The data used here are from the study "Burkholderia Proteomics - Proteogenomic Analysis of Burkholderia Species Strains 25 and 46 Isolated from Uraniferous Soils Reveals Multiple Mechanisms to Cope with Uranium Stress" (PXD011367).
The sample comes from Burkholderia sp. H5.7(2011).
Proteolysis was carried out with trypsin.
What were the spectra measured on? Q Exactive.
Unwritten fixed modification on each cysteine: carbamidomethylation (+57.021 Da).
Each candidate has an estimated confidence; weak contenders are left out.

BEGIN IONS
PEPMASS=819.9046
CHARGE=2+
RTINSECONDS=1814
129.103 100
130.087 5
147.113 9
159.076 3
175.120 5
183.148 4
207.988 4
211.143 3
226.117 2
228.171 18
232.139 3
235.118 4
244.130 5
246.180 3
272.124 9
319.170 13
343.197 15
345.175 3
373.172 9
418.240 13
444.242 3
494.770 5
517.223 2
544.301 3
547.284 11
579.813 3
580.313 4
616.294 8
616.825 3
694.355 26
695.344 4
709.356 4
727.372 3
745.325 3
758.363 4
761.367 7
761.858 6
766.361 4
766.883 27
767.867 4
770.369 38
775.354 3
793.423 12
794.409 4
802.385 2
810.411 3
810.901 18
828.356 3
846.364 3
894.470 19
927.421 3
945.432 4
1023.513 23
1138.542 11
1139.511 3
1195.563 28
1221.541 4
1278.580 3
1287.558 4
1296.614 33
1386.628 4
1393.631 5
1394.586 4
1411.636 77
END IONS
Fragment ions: internal-TG = 159.076, y1 = 175.120, b2-NH3 = 211.143, b2 = 228.171, y2 = 232.139, internal-KD = 244.130, y3 = 319.170, b3 = 343.197, internal-KDT = 345.175, b7 2+ = 373.172, y4 = 418.240, b4 = 444.242, y5 = 547.284, b6 = 616.294, y6 = 694.355, b7 = 745.325, y14-H2O 2+ = 761.367, y14-NH3 2+ = 761.858, y14 2+ = 770.369, y7 = 793.423, parent-H2O 2+ = 810.901, y8 = 894.470, y9 = 1023.513, y10 = 1138.542, y11 = 1195.563, y12-H2O = 1278.580, y12 = 1296.614, y13-H2O = 1393.631, y13-NH3 = 1394.586, y13 = 1411.636
Interpretation: VKDTGDETVFEVSGR, 99%
PTMs: none | Monoisotopic mass: 1637.7897 Da | Backbone bonds with an ion: 14 of 14 | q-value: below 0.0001 | Neutral mass: 1637.795 Da